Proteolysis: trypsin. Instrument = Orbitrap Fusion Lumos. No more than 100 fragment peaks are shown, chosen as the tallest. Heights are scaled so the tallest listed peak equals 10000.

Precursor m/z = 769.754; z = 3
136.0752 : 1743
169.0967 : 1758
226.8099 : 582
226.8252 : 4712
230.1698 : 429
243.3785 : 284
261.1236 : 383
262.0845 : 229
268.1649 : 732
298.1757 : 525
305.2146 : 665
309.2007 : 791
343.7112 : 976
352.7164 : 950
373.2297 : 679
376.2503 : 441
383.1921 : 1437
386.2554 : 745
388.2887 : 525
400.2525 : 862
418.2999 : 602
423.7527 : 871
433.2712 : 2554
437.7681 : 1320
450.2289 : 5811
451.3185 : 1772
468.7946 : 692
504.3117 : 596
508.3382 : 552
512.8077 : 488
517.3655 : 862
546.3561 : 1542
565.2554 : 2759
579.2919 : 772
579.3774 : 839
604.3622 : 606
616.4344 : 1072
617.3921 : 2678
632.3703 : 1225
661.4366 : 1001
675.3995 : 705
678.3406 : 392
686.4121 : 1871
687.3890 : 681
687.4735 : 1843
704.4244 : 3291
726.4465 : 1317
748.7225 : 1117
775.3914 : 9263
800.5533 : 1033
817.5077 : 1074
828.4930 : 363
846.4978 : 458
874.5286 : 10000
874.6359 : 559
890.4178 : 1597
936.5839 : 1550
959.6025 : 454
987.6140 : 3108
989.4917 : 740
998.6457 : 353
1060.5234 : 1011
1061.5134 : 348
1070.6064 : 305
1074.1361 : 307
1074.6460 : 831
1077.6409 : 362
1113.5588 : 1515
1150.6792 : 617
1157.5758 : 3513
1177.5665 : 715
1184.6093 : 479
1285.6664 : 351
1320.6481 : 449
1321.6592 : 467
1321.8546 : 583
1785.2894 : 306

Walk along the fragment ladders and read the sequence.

The precursor ion at m/z 769.754 carries charge 3+, so its neutral mass is 2306.240 Da.

Stepping through the y ions from the C-terminus, beginning from water plus a proton (19.018):
y? 450.2289: +431.2111 = a gap of unknown composition
y? 565.2554: +115.0265 = D
y? 678.3406: +113.0852 = L/I
y? 775.3914: +97.0508 = P
y? 890.4178: +115.0264 = D
y? 989.4917: +99.0739 = V
y? 1060.5234: +71.0317 = A
y? 1157.5758: +97.0524 = P
y? 1320.6481: +163.0723 = Y
Difference between MH+ and the last y ion: 986.60 = a gap of unknown composition

b ladder (N-terminus first), start = proton (1.007):
b1 433.2712: +432.2639 = Q with the terminal +304.21
b2 546.3561: +113.0849 = L/I
b3 617.3921: +71.0360 = A
b4 704.4244: +87.0323 = S
b5 817.5077: +113.0833 = L/I
b6 874.5286: +57.0209 = G
b7 987.6140: +113.0854 = L/I
b8 1150.6792: +163.0652 = Y

That gives (tmtpro)-QLASLGLYPAVDPLD(431.2111 Da); these steps do not settle the rest. Read L as L or I.

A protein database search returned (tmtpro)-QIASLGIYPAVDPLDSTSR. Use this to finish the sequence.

STSR weighs 431.213, for the gap of 431.2111.
Peptide mass: 2306.244 Da (calculated).

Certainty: 99%
Explained peaks: 450.2289 = y4+ | 565.2554 = y5+ | 678.3406 = y6+ | 775.3914 = y7+ | 890.4178 = y8+ | 989.4917 = y9+ | 1060.5234 = y10+ | 1157.5758 = y11+ | 579.2919 = y11++ | 1320.6481 = y12+ | 433.2712 = b1+ | 546.3561 = b2+ | 617.3921 = b3+ | 704.4244 = b4+ | 817.5077 = b5+ | 874.5286 = b6+ | 987.6140 = b7+ | 1150.6792 = b8+ | 686.4121 = b4-H2O+ | 169.0967 = internal PA | 261.1236 = internal YP | 268.1649 = internal PAV | 383.1921 = internal PAVD | 136.0752 = Imm-Y | 305.2146 = whole tag | 1321.6592 = y12+ isotope